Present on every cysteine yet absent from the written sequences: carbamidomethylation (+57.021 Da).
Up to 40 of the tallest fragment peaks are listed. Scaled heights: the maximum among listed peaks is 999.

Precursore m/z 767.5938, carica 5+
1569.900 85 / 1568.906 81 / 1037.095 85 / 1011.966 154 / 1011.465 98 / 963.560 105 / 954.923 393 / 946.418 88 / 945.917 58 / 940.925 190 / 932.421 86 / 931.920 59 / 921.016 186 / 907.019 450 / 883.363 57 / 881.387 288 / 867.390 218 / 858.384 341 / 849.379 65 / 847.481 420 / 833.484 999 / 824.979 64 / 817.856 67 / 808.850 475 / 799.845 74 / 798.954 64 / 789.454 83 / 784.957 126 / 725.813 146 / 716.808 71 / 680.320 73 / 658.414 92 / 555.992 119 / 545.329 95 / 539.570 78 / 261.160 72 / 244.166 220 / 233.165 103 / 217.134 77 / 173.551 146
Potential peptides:
  ECHKCPAPNLEGGPS(fo)VFIFPPNIKDVLMISLTPK (doubtful, 35%)
Neutral mass: 3832.933 Da
Peak annotations:
- 833.484: y15++
- 907.019: y16++
- 954.923: b17++
- 881.387: b16++
- 244.166: y2
- 1011.966: b18++ isotope
- 725.813: b13++
- 784.957: y14++
- 555.992: y15+++
- 963.560: y17++
- 233.165: internal-FI-CO
- 1011.465: b18++
- 545.329: y5
- 658.414: y6
- 946.418: b17-H2O++ isotope
- 1569.900: y14 isotope
- 1037.095: y18++
- 789.454: y7
- 1568.906: y14
- 261.160: internal-FI
- 716.808: b13-H2O++
- 945.917: b17-H2O++
- 883.363: b7

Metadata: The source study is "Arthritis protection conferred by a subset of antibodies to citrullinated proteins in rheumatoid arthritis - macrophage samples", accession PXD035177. Derived from Mus musculus. LPS-stimulated macrophage membrane/cytosolic protein extract immunoprecipitated with biotinylated antibodies on streptavidin beads; DTT/iodoacetamide, trypsin digestion, C18 desalting; nanoLC C18 50 cm, 80 min gradient, Orbitrap Fusion Lumos. Digestion protease: trypsin. Acquired on Orbitrap Fusion Lumos with HCD.